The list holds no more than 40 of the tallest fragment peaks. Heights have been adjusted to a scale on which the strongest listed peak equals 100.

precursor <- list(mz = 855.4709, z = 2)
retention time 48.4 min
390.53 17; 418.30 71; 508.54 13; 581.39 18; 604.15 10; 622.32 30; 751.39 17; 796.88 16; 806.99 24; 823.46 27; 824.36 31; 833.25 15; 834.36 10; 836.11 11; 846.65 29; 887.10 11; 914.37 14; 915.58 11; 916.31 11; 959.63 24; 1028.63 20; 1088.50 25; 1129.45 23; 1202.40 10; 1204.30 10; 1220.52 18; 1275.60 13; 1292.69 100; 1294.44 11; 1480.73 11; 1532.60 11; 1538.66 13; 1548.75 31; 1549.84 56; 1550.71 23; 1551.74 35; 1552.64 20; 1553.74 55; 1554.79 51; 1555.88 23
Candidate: [TMTpro]-IYTNYENGK[TMTpro]
Est. probability: 0.99
Other possibilities: none
Molecular formula: C65[13C]14H122N14[15N]4O23; Monoisotopic mass: 1708.9281 Da; Precursor error: -0.5 ppm; Explained intensity: 42%; Backbone bonds with an ion: 7 of 8; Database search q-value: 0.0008; Source protein: Glutathione S-transferase P 1 (Gstp1, P19157); Protein positions: 108-116; Specificity: one end was not made by the enzyme
Fragment annotation:
- y(8), 1292.69
- b(1), 418.30
- y(3), 622.32
- parent-H2O^2, 846.65
- b(6), 1088.50
- b(5), 959.63
- y(7), 1129.45
- y(6), 1028.63
- b(2), 581.39
- y(4), 751.39
- y(5), 914.37
- y(2), 508.54
- y(8)-NH3, 1275.60
- b(7), 1202.40

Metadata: Organism(s): Mus musculus. Recorded for this sample: material: liver; mixed channels: liver from 8 mouse strains (129S1/SvImJ, A/J, C57BL/6J, CAST/EiJ, NOD/ShiLtJ, NZO/HlLtJ, PWK/PhJ, WSB/EiJ). The protease here was trypsin. These are CID spectra acquired on Orbitrap Eclipse. Fragments were measured at unit resolution, so match them within 0.5 m/z.